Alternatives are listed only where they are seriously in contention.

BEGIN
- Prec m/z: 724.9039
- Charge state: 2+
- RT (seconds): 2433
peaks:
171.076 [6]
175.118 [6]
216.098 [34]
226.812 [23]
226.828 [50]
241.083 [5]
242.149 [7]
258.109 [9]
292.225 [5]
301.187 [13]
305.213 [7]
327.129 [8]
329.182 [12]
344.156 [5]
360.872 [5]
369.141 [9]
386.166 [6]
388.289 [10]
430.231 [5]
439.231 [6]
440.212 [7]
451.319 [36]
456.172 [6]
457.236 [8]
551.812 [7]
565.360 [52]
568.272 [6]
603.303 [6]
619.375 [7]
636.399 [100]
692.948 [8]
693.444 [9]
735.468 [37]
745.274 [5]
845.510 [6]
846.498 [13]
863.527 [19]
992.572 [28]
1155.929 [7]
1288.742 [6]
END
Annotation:
y1: 451.319
y2: 565.360
y3: 636.399
y4: 735.468
y5: 863.527
y6: 992.572
b3: 216.098
b4: 329.182
b5: 457.236
y3-NH3: 619.375
y5-NH3: 846.498
y7-H2O^2: 551.812
b5-H2O: 439.231
b5-NH3: 440.212
b6-H2O: 568.272
a4: 301.187
internal LQ: 242.149
internal QE: 258.109
internal QEQ: 386.166
whole tag: 305.213
Top candidate: SGALQEQVANK(tmtpro), near certain
Elemental formula: C55[13C]7H106N16[15N]2O21
Calculated monoisotopic mass: 1447.7955 Da
Precursor error: -1.6 ppm
Explained intensity: 68%
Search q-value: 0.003
Neutral mass: 1447.793 Da

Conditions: Proteolysis was carried out with trypsin. Source instrument: Orbitrap Fusion Lumos.